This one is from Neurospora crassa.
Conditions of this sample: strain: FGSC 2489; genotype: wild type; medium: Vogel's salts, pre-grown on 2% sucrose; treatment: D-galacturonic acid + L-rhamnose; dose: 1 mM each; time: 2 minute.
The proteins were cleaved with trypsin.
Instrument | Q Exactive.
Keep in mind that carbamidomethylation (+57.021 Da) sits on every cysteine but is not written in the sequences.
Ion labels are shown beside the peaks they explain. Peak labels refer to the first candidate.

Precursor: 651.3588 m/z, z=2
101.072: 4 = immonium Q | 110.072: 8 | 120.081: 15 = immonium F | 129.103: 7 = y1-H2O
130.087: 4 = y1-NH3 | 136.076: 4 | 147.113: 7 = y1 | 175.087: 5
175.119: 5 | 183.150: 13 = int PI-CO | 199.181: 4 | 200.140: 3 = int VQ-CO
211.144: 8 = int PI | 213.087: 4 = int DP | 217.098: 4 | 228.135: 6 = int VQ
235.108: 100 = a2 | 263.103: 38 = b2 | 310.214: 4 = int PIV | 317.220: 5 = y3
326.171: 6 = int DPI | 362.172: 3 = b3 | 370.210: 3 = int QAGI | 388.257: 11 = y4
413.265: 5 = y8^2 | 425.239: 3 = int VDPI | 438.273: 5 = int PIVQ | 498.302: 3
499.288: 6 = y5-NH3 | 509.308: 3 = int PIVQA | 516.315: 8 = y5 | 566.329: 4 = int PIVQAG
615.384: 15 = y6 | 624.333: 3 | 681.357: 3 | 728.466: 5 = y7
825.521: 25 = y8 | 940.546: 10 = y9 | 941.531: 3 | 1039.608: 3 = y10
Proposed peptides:
#1 DFVDPIVQAGIK, very strong
Molecular formula: C60H96N14O18
Calculated monoisotopic mass: 1300.7027 Da
Error: +0.3 ppm
Bond coverage: 9 of 11
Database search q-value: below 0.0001
Measured neutral mass: 1300.703 Da
Residues the ladder does not order: D1-F2, G10-I11